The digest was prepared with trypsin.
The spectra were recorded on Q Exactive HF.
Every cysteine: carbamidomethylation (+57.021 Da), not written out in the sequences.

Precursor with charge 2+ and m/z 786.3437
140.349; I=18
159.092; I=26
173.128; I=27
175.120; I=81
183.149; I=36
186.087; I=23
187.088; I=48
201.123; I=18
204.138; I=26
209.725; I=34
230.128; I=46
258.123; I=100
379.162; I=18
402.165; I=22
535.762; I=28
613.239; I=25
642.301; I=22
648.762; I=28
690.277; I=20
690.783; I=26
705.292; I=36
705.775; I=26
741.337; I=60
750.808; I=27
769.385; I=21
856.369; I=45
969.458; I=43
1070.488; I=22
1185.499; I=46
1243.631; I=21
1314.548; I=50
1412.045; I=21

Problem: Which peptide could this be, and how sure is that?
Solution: AWEDTLDKYCDR - very high

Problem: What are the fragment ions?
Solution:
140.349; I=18 ?
159.092; I=26 immonium W
173.128; I=27 ?
175.120; I=81 y1+
183.149; I=36 ?
186.087; I=23 ?
187.088; I=48 ?
201.123; I=18 ?
204.138; I=26 ?
209.725; I=34 ?
230.128; I=46 a2+
258.123; I=100 b2+
379.162; I=18 ?
402.165; I=22 ?
535.762; I=28 ?
613.239; I=25 y4+
642.301; I=22 ?
648.762; I=28 ?
690.277; I=20 b11-H2O++
690.783; I=26 b11-NH3++
705.292; I=36 ?
705.775; I=26 ?
741.337; I=60 y5+
750.808; I=27 ?
769.385; I=21 ?
856.369; I=45 y6+
969.458; I=43 y7+
1070.488; I=22 y8+
1185.499; I=46 y9+
1243.631; I=21 ?
1314.548; I=50 y10+
1412.045; I=21 ?

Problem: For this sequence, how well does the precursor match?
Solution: Calculated m/z 786.3434 implies an error of +0.4 ppm.

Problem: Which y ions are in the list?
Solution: y1, y4, y5, y6, y7, y8, y9 and y10.

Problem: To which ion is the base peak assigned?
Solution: Identity of m/z 258.123: b2+ - the first 2 residues (AW), charge 1+.

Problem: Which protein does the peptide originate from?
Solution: Extracellular matrix protein 1 (ECM1, Q16610), residues 361 to 372.